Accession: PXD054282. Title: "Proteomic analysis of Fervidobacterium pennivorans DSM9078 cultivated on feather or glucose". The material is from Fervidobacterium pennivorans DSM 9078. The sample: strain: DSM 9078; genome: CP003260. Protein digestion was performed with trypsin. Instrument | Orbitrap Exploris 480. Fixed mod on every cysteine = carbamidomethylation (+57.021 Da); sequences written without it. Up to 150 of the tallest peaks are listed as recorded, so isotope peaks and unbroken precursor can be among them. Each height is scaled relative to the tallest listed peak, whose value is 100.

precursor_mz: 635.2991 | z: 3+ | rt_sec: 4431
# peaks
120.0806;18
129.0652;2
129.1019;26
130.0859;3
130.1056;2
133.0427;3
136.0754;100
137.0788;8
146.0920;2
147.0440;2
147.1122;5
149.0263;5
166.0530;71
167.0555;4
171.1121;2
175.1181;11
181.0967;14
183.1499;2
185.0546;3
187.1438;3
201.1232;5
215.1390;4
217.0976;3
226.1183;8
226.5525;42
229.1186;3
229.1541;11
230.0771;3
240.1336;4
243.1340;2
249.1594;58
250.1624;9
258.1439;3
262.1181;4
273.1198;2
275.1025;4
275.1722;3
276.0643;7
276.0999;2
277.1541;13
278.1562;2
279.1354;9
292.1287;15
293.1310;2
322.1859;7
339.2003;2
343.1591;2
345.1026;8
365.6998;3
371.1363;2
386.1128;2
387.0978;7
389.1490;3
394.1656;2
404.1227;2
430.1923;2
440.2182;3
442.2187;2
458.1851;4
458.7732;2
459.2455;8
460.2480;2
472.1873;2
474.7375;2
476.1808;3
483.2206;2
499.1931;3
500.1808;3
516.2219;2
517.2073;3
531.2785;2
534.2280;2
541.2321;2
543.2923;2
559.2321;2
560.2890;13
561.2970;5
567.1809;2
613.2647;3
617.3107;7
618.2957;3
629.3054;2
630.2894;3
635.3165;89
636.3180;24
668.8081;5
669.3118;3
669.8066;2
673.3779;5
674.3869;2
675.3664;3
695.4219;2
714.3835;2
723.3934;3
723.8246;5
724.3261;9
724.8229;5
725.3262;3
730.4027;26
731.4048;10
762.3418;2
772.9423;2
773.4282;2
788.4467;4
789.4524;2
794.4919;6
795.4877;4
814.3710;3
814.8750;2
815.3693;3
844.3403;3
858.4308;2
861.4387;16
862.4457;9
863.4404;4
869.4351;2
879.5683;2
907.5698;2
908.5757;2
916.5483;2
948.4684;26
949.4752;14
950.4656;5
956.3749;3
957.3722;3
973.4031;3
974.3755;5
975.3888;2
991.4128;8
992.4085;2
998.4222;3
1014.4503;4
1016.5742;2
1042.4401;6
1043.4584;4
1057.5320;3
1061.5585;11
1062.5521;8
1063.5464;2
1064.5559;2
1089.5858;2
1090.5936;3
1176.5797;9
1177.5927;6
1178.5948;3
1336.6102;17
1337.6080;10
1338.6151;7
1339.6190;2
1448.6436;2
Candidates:
- YIYQCDLSMGLTHFR, probability 99%
Mods: only the fixed ones
Chemical formula: C85H126N22O24S2
Precursor mass error: -0.1 ppm
Matched intensity: 50%
Bond coverage: 13 of 14
Source protein: L-lysine 2,3-aminomutase (Ferpe_0541, H9UAY6)
Protein positions: 290-304
Protein's organism: Fervidobacterium pennivorans
Fragment annotation: 175.12 (y1 +R), 322.19 (y2 +F), 459.25 (y3 +H), 560.29 (y4 +T), 673.38 (y5 +L), 730.40 (y6 +G), 365.70 (y6++), 861.44 (y7 +M), 948.47 (y8 +S), 474.74 (y8++), 1061.56 (y9 +L), 531.28 (y9++), 1176.58 (y10 +D), 1336.61 (y11 +C), 668.81 (y11++), 814.37 (y13++ +YQ), 277.15 (b2 +YI), 440.22 (b3 +Y), 1043.46 (b8), 442.22 (y3-NH3), 723.82 (y12-H2O++), 724.33 (y12-NH3++), 249.16 (a2), 171.11 (int GL), 187.14 (int LT-CO), 201.12 (int LS), 215.14 (int LT), 229.12 (int DL), 276.06 (int CD), 276.10 (int SMG), 292.13 (int YQ), 389.15 (int CDL), 404.12 (int QCD), 476.18 (int CDLS), 517.21 (int QCDL), 120.08 (Imm-F), 133.04 (Imm-C(cam)), 136.08 (Imm-Y), 137.08 (Imm-Y iso1), 250.16 (a2 iso1), 278.16 (b2 iso1), 293.13 (int YQ iso1), 460.25 (y3 iso1), 561.30 (y4 iso1), 669.31 (y11++ iso1), 674.39 (y5 iso1), 724.82 (y12-NH3++ iso1), 725.33 (y12-NH3++ iso2), 731.40 (y6 iso1), 814.88 (y13++ iso1), 815.37 (y13++ iso2), 862.45 (y7 iso1), 949.48 (y8 iso1), 1177.59 (y10 iso1), 1178.59 (y10 iso2), 1337.61 (y11 iso1), 1338.62 (y11 iso2), 1339.62 (y11 iso3)